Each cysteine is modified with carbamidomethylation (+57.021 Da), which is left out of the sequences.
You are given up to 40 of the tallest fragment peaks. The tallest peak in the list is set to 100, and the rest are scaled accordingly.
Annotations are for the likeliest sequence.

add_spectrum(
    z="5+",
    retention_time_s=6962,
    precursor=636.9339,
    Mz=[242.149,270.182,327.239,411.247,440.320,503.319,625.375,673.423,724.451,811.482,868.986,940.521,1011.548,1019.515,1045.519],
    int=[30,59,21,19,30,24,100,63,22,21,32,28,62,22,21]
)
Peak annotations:
- y6^3+, 242.149
- b3, 327.239
- y3, 411.247
- b4, 440.320
- y5, 625.375
- y6, 724.451
- y7, 811.482
- y16^2+, 868.986
- y8, 940.521
- y9, 1011.548
Ranking:
- KVVICGGGDSAVDWANALDKIAESVTLVHR - 0.90
Modified residues: only the fixed ones; Calculated monoisotopic mass: 3179.6397 Da; Precursor error: -2.1 ppm; Bond coverage: 9 of 29; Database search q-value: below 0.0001; Protein: Ferredoxin--NADP reductase (SMU_869, Q8DUN5); Species: Streptococcus mutans; Observed mass: 3179.633 Da; Residues whose order the peaks leave open: K1-V3, C5-W14, A15-I21, T26-L27, V28-R30

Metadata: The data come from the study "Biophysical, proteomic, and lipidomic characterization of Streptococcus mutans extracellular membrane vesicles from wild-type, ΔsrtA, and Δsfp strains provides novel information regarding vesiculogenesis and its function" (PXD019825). Species of origin: Streptococcus mutans serotype C. Streptococcus mutans wild type and deletion mutants of sortase A and the 4'-phosphopantetheinyl transferase Sfp were compared. These runs are the proteomes of cytoplasmic membrane preparations from each strain. The design tests how the gene deletions change the membrane proteome. Recorded for this sample: material: cytoplasmic membrane; medium: Terleckyj defined medium; genotype: srtA deletion. Cleavage enzyme: trypsin. The peptides were measured on Q Exactive HF.